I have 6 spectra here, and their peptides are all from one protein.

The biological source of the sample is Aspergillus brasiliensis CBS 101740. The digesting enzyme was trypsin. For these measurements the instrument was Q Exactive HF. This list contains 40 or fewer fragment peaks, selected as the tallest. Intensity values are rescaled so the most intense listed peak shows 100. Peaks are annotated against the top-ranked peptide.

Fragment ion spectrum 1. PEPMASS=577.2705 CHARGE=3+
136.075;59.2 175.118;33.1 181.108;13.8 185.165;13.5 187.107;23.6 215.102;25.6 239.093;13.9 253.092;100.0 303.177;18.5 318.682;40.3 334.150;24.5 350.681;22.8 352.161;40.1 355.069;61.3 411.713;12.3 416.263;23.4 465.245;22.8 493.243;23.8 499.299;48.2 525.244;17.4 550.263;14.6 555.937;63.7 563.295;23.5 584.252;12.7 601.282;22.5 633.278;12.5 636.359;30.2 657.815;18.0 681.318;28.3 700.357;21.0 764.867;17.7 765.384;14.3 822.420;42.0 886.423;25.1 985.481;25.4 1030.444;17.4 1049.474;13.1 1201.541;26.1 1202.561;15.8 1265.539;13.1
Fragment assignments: y(1) +R 175.118, y(2) +Q 303.177, y(3) +I 416.263, y(4) +M[+15.9949] 563.295, y(5) +H 700.357, y(5)++ 350.681, y(7) +GE 886.423, y(8) +Y 1049.474, y(8)++ 525.244, y(10) +SE 1265.539, y(10)++ 633.278, y(12)+++ +VL 493.243, b(2) +HD 253.092, b(3) +V 352.161, b(4) +L 465.245, b(6) +SE 681.318, b(9) +YGE 1030.444, b(10)++ +H 584.252, y(4)-CH4SO 499.299, y(5)-CH4SO 636.359, y(5)-CH4SO++ 318.682, y(7)-CH4SO 822.420, y(8)-CH4SO 985.481, y(10)-CH4SO++ 601.282, b(3)-H2O 334.150, p-CH4SO+++ 555.937, internal DV-CO 187.107, internal DV 215.102, Imm-Y 136.075
What it could be:
* HDVLSEYGEHM[+15.9949]IQR - 0.99

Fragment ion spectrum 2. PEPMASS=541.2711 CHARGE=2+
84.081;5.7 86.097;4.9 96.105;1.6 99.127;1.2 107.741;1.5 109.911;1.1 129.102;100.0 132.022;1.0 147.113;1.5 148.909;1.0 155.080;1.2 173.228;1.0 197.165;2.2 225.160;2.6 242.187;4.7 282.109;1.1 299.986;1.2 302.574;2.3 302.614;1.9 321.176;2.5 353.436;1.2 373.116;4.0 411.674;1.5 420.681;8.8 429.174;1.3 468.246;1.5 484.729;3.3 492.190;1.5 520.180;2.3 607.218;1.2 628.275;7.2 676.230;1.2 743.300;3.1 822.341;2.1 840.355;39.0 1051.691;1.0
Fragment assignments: y(1) +K 147.113, y(3) +SS 321.176, y(4) +F 468.246, y(5) +C[+57.0215] 628.275, y(6) +D 743.300, y(7) +P 840.355, y(7)++ 420.681, y(8)++ +K 484.729, b(2) +LK 242.187, y(1)-H2O 129.102, y(7)-H2O 822.341, y(7)-H2O++ 411.674, b(2)-NH3 225.160, internal PDC[+57.0215] 373.116, internal PDC[+57.0215]FS 607.218, Imm-K-NH3 84.081, Imm-L/I 86.097
What it could be:
* LKPDC[+57.0215]FSSK - 0.99

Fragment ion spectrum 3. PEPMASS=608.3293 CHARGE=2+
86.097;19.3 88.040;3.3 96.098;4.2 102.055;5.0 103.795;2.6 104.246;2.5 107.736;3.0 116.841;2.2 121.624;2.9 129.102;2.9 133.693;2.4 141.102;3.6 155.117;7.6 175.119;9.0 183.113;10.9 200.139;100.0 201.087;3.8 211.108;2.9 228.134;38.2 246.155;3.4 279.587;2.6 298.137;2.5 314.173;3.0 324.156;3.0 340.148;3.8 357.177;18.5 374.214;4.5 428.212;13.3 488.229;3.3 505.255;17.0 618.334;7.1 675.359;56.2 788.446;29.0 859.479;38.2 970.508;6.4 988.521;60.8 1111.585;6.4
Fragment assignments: y(1) +R 175.119, y(2) +A 246.155, y(3) +Q 374.214, y(4) +M 505.255, y(5) +I 618.334, y(6) +G 675.359, y(7) +L 788.446, y(8) +A 859.479, y(9) +E 988.521, b(2) +NI 228.134, b(3) +E 357.177, b(4) +A 428.212, b(9) 970.508, y(4)-NH3 488.229, b(2)-NH3 211.108, b(3)-NH3 340.148, a(2) 200.139, internal EA 201.087, internal IEA 314.173, Imm-L/I 86.097, Imm-E 102.055
What it could be:
* NIEALGIMQAR - 0.99

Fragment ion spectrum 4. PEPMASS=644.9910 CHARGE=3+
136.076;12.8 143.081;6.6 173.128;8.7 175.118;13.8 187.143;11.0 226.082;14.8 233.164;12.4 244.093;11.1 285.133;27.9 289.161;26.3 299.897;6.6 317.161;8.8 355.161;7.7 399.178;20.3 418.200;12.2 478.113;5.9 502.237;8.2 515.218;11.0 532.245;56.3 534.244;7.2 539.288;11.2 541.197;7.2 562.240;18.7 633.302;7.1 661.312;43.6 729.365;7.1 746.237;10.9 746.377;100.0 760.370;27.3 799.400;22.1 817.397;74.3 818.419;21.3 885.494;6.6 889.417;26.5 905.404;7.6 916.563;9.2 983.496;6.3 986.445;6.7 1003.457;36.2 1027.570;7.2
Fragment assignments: y(1) +R 175.118, y(3) +GG 289.161, y(4) +E 418.200, y(5) +N 532.245, y(7) +TI 746.377, b(2) +FH 285.133, b(3) +N 399.178, b(4) +Y 562.240, b(5) +V 661.312, b(6) +V 760.370, b(7) +E 889.417, b(8) +N 1003.457, b(8)++ 502.237, y(5)-NH3 515.218, y(8)-H2O 799.400, b(8)-NH3 986.445, a(4) 534.244, internal EN-H2O 226.082, internal EN 244.093, Imm-Y 136.076
What it could be:
* FHNYVVENLATINEGGR - 0.99

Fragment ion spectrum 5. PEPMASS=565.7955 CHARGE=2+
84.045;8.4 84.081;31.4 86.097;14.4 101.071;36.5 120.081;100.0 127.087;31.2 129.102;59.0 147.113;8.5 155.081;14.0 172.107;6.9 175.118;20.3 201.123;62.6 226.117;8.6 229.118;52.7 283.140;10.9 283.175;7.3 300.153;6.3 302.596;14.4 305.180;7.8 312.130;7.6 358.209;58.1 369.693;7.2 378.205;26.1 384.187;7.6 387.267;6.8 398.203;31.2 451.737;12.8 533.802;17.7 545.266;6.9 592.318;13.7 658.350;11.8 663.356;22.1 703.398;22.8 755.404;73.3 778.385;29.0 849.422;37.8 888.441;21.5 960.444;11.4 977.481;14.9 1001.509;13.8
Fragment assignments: y(1) +K 147.113, y(3) +PN 358.209, y(7) 755.404, y(7)++ 378.205, y(8)++ +F 451.737, b(2) +DL 229.118, b(6) 658.350, y(1)-H2O 129.102, y(7)-NH3++ 369.693, a(2) 201.123, internal PGK 283.175, internal PGKD 398.203, Imm-K-NH3 84.081, Imm-L/I 86.097, Imm-F 120.081
What it could be:
* DLFPGKDPNK - 0.99
Looks chimeric with: GPQADAAQFAR (2+, m/z 566.28): b(2) 155.081, y(1) 175.118, b(3) 283.140, y(5) 592.318, y(6) 663.356, y(7) 778.385, y(8) 849.422, y(9) 977.481

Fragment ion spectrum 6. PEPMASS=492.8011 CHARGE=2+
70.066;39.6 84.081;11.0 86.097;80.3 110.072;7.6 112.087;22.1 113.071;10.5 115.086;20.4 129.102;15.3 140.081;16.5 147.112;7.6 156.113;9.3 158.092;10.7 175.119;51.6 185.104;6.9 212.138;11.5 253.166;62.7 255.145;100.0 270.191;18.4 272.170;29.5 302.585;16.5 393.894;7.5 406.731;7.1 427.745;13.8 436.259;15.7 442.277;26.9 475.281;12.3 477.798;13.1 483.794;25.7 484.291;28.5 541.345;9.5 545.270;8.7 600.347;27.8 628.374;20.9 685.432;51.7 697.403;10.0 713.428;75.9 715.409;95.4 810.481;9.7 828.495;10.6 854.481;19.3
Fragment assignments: y(1) +R 175.119, y(2) +P 272.170, y(4) +GL 442.277, y(5) +V 541.345, y(6) +S 628.374, y(7) +S 715.409, y(8)++ +R 436.259, b(2) +LR 270.191, b(6) 600.347, b(7) +L 713.428, b(8) +P 810.481, y(1)-NH3 158.092, y(2)-NH3 255.145, y(7)-H2O 697.403, y(8)-NH3 854.481, y(8)-NH3++ 427.745, b(2)-NH3 253.166, a(7) 685.432, p-H2O++ 483.794, p-NH3++ 484.291, Imm-P 70.066, Imm-L/I 86.097, Imm-R-NH3 112.087
What it could be:
* LRSSVGLPR - 0.99

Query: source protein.
linoleate 8R-lipoxygenase (ASPBRDRAFT_127895, A0A1L9UH05).

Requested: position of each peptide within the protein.
LKPDCFSSK (245-253), FHNYVVENLATINEGGR (272-288), DLFPGKDPNK (395-404), NIEALGIMQAR (472-482), HDVLSEYGEHMIQR (849-862), LRSSVGLPR (937-945).

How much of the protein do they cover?
They account for 70 of the protein's 1081 residues (6%).